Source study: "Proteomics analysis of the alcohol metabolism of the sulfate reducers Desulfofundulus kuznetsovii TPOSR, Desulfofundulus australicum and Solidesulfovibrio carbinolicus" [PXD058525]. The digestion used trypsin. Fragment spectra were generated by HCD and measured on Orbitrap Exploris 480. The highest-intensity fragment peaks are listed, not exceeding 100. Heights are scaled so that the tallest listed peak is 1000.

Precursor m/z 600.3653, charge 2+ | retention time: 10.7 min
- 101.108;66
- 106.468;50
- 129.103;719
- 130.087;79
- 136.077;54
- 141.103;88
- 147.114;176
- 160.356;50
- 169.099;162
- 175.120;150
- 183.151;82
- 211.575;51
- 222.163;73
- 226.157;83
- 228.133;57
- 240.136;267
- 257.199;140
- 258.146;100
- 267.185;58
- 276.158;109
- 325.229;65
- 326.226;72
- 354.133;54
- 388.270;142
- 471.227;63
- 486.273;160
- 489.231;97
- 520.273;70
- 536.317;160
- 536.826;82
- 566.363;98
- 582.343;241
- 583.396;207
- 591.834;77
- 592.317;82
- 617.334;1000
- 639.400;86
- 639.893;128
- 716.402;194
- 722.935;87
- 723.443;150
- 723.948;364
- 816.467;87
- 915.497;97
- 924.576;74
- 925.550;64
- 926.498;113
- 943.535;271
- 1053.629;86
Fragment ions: 147.114 y_1, 276.158 y_2, 617.334 y_5, 716.402 y_6, 943.535 y_8, 536.317 y_9²⁺, 257.199 b_2, 583.396 b_5, 924.576 b_8, 129.103 y_1-H2O, 130.087 y_1-NH3, 258.146 y_2-H2O, 926.498 y_8-NH3, 566.363 b_5-NH3, 101.108 a_1, 471.227 int PPFE
Interpretation: KKQVVPPFEK
Confidence in the match: 0.99
Formula: C57H94N14O14; Precursor mass error: +7.2 ppm; Intensity explained: 50%; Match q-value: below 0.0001